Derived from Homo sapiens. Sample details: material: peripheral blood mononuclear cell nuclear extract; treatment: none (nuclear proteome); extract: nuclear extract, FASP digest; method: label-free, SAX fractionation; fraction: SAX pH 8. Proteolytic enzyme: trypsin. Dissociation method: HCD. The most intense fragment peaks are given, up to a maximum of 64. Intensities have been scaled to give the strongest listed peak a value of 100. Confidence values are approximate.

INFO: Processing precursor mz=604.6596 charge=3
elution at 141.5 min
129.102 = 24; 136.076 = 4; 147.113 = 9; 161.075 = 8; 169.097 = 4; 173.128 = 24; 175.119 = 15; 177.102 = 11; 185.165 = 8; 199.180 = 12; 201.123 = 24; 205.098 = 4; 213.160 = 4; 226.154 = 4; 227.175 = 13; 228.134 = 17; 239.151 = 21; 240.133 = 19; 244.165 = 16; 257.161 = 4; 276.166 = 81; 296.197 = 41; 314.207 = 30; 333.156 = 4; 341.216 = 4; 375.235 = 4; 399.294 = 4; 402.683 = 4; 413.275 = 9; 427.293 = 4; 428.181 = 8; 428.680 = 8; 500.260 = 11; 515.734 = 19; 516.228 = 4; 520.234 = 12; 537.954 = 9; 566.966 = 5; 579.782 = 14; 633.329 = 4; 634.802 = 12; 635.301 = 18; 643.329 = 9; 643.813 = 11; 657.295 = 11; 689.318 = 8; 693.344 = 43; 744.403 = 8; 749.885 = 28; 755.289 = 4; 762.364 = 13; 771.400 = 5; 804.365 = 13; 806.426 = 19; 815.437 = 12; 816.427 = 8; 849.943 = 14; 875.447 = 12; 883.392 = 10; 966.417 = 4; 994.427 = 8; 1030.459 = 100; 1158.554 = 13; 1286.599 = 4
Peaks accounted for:
173.13  a2
175.12  y1
185.17  int. LV-CO
199.18  int. LL-CO
201.12  b2
213.16  int. LV
226.15  int. KP
227.18  int. LL
228.13  int. VQ
257.16  int. QK
276.17  y2
296.20  b3-H2O
314.21  b3
341.22  int. LVQ
399.29  a4
402.68  y6(2+)
413.28  int. SLLV
427.29  b4
500.26  y12(3+)
515.73  y8(2+)
520.23  y4
537.95  y13(3+)
566.97  y14(3+)
579.78  y9(2+)
634.80  y10-H2O(2+)
635.30  y10-NH3(2+)
643.81  y10(2+)
657.30  y5
693.34  y11(2+)
749.89  y12(2+)
804.37  y6
806.43  y13(2+)
849.94  y14(2+)
1030.46  y8
1158.55  y9
Interpretation: LSLLVQKPEFHEDTR
How sure: very high, 99%
Chemical formula: C81H130N22O25
Precursor error: -0.4 ppm
Explained intensity: 72%
Species: Homo sapiens
Observed mass: 1810.957 Da